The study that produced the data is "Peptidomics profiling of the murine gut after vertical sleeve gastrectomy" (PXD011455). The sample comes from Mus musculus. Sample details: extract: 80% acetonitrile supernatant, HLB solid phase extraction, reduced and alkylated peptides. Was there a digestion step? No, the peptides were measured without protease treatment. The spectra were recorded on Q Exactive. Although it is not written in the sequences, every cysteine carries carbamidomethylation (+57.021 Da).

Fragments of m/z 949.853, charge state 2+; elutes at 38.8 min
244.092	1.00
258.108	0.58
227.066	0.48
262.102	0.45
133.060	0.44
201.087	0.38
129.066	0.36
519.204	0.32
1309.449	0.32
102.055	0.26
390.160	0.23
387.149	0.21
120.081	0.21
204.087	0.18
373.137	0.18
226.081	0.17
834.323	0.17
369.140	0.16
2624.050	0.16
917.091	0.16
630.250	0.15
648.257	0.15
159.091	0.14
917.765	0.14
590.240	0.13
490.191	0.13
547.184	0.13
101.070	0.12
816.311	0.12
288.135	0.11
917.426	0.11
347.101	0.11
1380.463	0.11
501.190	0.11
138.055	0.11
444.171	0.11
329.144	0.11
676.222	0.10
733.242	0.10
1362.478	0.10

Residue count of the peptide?
Number of residues: 18.

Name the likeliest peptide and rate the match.
WTSDSAGEECDAAEGAEN
Posterior probability: 0.98
Next best: none in contention

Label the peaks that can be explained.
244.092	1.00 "y2-H2O"
258.108	0.58 "internal AGE"
227.066	0.48 "unknown"
262.102	0.45 "y2"
133.060	0.44 "y1"
201.087	0.38 "internal AE"
129.066	0.36 "internal AG"
519.204	0.32 "y5"
1309.449	0.32 "b12"
102.055	0.26 "imm(E)"
390.160	0.23 "y4"
387.149	0.21 "internal AGEE"
120.081	0.21 "unknown"
204.087	0.18 "unknown"
373.137	0.18 "y4-NH3"
226.081	0.17 "unknown"
834.323	0.17 "b8"
369.140	0.16 "unknown"
2624.050	0.16 "unknown"
917.091	0.16 "unknown"
630.250	0.15 "b6-H2O"
648.257	0.15 "b6"
159.091	0.14 "imm(W)"
917.765	0.14 "unknown"
590.240	0.13 "y6"
490.191	0.13 "b4"
547.184	0.13 "unknown"
101.070	0.12 "internal AG-CO"
816.311	0.12 "b8-H2O"
288.135	0.11 "b2"
917.426	0.11 "unknown"
347.101	0.11 "internal CDA"
1380.463	0.11 "unknown"
501.190	0.11 "y5-H2O"
138.055	0.11 "unknown"
444.171	0.11 "unknown"
329.144	0.11 "internal AAEG"
676.222	0.10 "unknown"
733.242	0.10 "unknown"
1362.478	0.10 "b13-H2O"

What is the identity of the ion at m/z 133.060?
Peak at m/z 133.060, assigned y1: the last residue (N), charge 1+.